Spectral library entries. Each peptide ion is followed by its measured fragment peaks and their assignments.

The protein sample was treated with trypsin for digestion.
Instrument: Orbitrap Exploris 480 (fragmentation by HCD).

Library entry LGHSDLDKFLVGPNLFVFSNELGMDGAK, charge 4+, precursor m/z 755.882
110.07 / 63 [imm H] | 120.08 / 1000 [imm F]
129.10 / 64 [y1-H2O+] | 147.11 / 56 [y1+]
159.11 / 80 | 202.08 / 53 [int(SN)]
212.10 / 49 [int(PN)] | 219.15 / 53
244.09 / 52 [int(NE)] | 269.12 / 100 [int(GPN)]
275.17 / 153 [y3+] | 308.17 / 55 [b3+]
325.18 / 49 [int(PNL)] | 331.12 / 54 [int(SNE)]
382.21 / 73 [int(GPNL)] | 390.20 / 77 [y4+]
521.24 / 58 [y5+] | 578.26 / 409 [y6+]
691.34 / 255 [y7+] | 738.36 / 73
739.37 / 73 | 747.39 / 273 [b14++]
789.93 / 69 | 795.91 / 53
803.93 / 223 [b15++] | 820.39 / 88 [y8+]
866.43 / 56 [b8+] | 877.47 / 125 [b16++]
877.97 / 150 [b16++ isotope] | 927.00 / 51 [b17++]
934.42 / 103 [y9+] | 1013.50 / 47 [b9+]
1021.46 / 179 [y10+] | 1022.45 / 85
1126.58 / 92 [b10+] | 1151.50 / 57 [y11-NH3+]
1168.54 / 156 [y11+] | 1225.64 / 137 [b11+]
1267.58 / 53 [y12+] | 1268.59 / 56 [y12+ isotope]
Confidence: 99%